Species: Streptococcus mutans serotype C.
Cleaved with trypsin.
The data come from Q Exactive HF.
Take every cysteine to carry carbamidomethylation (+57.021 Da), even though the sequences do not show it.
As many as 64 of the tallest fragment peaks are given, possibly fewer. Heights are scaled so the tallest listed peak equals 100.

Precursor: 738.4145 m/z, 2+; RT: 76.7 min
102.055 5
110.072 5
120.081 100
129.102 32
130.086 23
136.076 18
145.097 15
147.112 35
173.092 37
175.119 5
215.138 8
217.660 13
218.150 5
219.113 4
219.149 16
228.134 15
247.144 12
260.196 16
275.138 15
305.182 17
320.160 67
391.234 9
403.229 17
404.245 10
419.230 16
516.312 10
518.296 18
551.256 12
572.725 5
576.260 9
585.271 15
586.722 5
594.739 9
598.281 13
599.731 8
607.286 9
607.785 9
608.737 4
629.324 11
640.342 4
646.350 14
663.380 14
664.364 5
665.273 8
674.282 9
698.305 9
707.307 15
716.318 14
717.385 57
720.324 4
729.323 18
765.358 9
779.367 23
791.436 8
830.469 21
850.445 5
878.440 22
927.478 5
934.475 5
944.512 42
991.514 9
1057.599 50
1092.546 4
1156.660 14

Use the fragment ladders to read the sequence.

The precursor, m/z 738.4145 with charge state 2+, has neutral mass 1474.814 Da.

y series read C-terminus first; origin at water plus a proton (19.018):
y1 147.112: +128.094 = K
y3 305.182: +158.070 = a mass that would fit A + S, or G + T
y4 404.245: +99.063 = V
y5 518.296: +114.051 = N
y7 717.385: +199.089 = a mass that would fit A + Q
y9 944.512: +227.127 = a mass that would fit A + R, or L/I + N, or Q + V
y10 1057.599: +113.087 = L/I
y11 1156.660: +99.061 = V
From the last y ion up to MH+: 319.16 = a mass that would fit R + Y

Here is the b series, read from the N-terminus and starting from a proton (1.007):
b2 173.092: +172.085 = a mass that would fit A + T
b3 320.160: +147.068 = F
b4 419.230: +99.070 = V
b6 646.350: +227.120 = a mass that would fit A + R, or L/I + N, or Q + V
b8 830.469: +184.119 = a mass that would fit A + L/I

b 646.350 plus y 944.512 differs from the neutral mass plus two protons by 114.03 = N
b 646.350 plus y 717.385 differs from the neutral mass plus two protons by 113.09 = L/I
b 830.469 plus y 717.385 differs from the neutral mass plus two protons by 71.03 = A
b 830.469 plus y 518.296 differs from the neutral mass plus two protons by 128.06 = Q

So far the sequence reads <gap 172.085>FVLNLAQNV<gap 158.070>K, with masses in place of the unread parts. Read L as L or I.

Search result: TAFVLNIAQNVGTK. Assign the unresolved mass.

Gap 172.085 -> TA (172.085)
Gap 158.070 -> GT (158.069)
Peptide mass: 1474.814 Da (calculated).

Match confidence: 0.99
Identified fragments:
120.081,Imm-F
129.102,y1-18
130.086,y1-17
145.097,a2
147.112,y1
173.092,b2
219.113,int AF
219.149,int FV-28
228.134,int LN
247.144,int FV
305.182,y3
320.160,b3
391.234,a4
404.245,y4
419.230,b4
518.296,y5
629.324,b6-17
646.350,b6
717.385,y7
830.469,b8
927.478,y9-17
944.512,y9
1057.599,y10
1156.660,y11